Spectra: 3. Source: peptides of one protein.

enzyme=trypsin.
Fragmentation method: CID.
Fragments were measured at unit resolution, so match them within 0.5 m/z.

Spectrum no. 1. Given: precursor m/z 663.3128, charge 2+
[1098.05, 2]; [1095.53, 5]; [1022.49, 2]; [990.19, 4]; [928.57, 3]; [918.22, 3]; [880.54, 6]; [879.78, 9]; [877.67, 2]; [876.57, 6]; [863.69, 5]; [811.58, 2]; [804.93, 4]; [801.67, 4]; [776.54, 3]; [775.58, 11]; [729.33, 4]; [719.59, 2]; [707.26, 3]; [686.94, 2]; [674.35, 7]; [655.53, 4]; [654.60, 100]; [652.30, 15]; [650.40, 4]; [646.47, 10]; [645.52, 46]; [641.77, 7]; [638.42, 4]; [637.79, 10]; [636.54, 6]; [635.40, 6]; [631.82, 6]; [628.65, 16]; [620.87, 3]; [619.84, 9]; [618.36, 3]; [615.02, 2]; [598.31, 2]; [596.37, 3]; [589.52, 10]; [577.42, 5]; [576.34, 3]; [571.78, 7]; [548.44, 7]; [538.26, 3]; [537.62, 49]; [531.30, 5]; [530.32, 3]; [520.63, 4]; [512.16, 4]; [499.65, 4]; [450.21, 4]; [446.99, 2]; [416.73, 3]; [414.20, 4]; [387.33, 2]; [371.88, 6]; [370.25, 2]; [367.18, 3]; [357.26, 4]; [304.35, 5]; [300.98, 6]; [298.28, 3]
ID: FSTNTTPSWER
Certainty: near certain, 98%
Peaks accounted for: 304.35 [y2]; 577.42 [y4]; 775.58 [y6]; 876.57 [y7]; 450.21 [b4]; 652.30 [b6]; 1022.49 [b9]; 537.62 [y9-H2O 2+]; 635.40 [b6-NH3]; 654.60 [precursor-H2O 2+]; 776.54 [y6 isotope]; 877.67 [y7 isotope]

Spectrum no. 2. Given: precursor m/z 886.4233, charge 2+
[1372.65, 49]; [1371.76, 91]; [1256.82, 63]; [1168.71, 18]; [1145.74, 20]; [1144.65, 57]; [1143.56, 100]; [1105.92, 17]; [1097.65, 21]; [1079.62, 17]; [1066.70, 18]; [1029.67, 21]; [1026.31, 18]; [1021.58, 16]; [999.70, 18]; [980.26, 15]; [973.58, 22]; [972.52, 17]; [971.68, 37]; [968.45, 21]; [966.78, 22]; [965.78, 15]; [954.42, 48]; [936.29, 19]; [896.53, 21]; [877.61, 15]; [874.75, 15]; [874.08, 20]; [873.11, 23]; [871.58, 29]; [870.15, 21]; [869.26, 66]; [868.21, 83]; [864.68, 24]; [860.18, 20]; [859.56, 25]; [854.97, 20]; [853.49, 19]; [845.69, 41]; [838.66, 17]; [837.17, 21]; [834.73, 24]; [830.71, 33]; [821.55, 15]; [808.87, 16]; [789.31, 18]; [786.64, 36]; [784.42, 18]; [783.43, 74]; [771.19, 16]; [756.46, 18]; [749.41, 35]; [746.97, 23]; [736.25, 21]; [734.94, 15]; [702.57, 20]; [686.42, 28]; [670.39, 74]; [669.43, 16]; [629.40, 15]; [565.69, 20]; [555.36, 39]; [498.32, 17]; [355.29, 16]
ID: AETVDLNM[Oxidation]VIDSSYAK
Certainty: near certain, 99%
Peaks accounted for: 555.36 [y5]; 670.39 [y6]; 783.43 [y7]; 1029.67 [y9]; 1143.56 [y10]; 1256.82 [y11]; 1371.76 [y12]; 686.42 [y12 2+]; 786.64 [y14 2+]; 629.40 [b6]; 498.32 [b5-H2O]; 877.61 [precursor-H2O 2+]; 784.42 [y7 isotope]; 1144.65 [y10 isotope]; 1372.65 [y12 isotope]

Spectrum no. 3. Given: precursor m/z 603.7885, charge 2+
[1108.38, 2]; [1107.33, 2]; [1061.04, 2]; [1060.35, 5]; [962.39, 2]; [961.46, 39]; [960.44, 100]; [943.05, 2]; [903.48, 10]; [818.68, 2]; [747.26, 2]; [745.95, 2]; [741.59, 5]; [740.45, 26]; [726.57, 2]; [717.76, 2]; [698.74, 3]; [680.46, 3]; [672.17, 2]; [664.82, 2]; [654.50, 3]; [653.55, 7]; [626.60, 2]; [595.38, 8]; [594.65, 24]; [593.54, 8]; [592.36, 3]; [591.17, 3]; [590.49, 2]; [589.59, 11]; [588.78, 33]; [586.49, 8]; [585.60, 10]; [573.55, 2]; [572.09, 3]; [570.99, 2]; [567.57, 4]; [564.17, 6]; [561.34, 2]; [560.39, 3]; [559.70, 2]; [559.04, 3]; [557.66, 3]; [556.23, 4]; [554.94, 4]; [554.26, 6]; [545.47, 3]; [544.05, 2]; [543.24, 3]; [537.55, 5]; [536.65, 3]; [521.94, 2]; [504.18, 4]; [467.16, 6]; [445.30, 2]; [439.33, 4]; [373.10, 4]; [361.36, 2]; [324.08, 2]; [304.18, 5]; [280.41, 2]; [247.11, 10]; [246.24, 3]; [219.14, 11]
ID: VFGYSYEDVK
Certainty: near certain, 99%
Peaks accounted for: 246.24 [y2]; 361.36 [y3]; 740.45 [y6]; 903.48 [y7]; 960.44 [y8]; 247.11 [b2]; 304.18 [b3]; 467.16 [b4]; 554.26 [b5]; 1060.35 [b9]; 219.14 [a2]; 439.33 [a4]; 594.65 [precursor-H2O 2+]; 741.59 [y6 isotope]

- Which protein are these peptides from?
  Glutamate synthase (Ferredoxin) (SAMN02745229_03895, A0A1M6FDK2, Butyrivibrio fibrisolvens).